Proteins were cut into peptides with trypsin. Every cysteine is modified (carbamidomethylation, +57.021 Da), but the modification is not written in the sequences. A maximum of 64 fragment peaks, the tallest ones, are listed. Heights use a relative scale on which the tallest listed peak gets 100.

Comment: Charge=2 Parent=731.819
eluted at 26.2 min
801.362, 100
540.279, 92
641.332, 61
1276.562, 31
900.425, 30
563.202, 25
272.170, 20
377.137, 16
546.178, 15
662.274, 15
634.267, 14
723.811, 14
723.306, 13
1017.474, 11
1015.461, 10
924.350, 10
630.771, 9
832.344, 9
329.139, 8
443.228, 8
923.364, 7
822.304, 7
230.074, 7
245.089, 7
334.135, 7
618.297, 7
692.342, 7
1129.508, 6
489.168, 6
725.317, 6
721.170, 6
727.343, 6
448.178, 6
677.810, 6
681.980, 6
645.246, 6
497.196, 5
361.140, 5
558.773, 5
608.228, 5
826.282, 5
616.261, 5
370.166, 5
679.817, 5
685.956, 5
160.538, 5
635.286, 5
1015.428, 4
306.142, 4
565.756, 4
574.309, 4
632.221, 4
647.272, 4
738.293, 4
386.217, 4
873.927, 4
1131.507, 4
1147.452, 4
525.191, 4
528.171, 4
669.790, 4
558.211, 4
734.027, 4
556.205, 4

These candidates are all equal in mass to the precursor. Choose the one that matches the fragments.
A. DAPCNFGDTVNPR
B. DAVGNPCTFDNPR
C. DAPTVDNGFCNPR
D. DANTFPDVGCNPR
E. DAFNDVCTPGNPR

The answer is E.

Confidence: 0.99
Annotated peaks: y2 (272.170), y3 (386.217), y4 (443.228), y5 (540.279), y6 (641.332), y7 (801.362), y8 (900.425), y9 (1015.461), y10 (1129.508), y11 (1276.562), b3 (334.135), b4 (448.178), b5 (563.202), b6 (662.274), b7 (822.304), b8 (923.364), b5-NH3 (546.178), b6-NH3 (645.246), a3 (306.142), precursor-NH3^2+ (723.306), int ND (230.074), precursor-NH3^2+ isotope (723.811)